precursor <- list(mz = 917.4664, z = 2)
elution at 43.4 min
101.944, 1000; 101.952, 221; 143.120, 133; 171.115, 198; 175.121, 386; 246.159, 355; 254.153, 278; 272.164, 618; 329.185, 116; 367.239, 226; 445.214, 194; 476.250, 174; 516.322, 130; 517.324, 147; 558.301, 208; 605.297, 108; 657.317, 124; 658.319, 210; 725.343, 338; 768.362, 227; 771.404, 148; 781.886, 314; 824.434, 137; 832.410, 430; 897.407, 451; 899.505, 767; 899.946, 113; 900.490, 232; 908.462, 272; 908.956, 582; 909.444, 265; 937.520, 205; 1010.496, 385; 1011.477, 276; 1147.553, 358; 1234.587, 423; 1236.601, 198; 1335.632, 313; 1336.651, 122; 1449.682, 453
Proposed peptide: GITINTSHIEYETEAR - 0.99
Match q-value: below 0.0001
Observed mass: 1832.918 Da
Order not fixed by the main ion series: G1-I2, T13-E14
Peak assignments: a2 at 143.120, b2 at 171.115, y1 at 175.121, y2 at 246.159, b3-H2O at 254.153, b3 at 272.164, int. TIN at 329.185, b4-H2O at 367.239, y4 at 476.250, y5 at 605.297, y12²⁺ at 725.343, y6 at 768.362, y13²⁺ at 781.886, b8 at 824.434, y14²⁺ at 832.410, y7 at 897.407, prec-H2O²⁺ at 908.462, prec-NH3²⁺ at 908.956, b9 at 937.520, y8 at 1010.496, y9 at 1147.553, y10 at 1234.587, y11 at 1335.632, y12 at 1449.682

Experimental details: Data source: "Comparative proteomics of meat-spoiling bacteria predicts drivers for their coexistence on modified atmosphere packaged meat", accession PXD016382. Sample conditions: material: bacterial cells; medium: meat simulation medium; time: exponential growth phase. The digestion used trypsin. How were the spectra acquired? On Q Exactive HF-X, using HCD.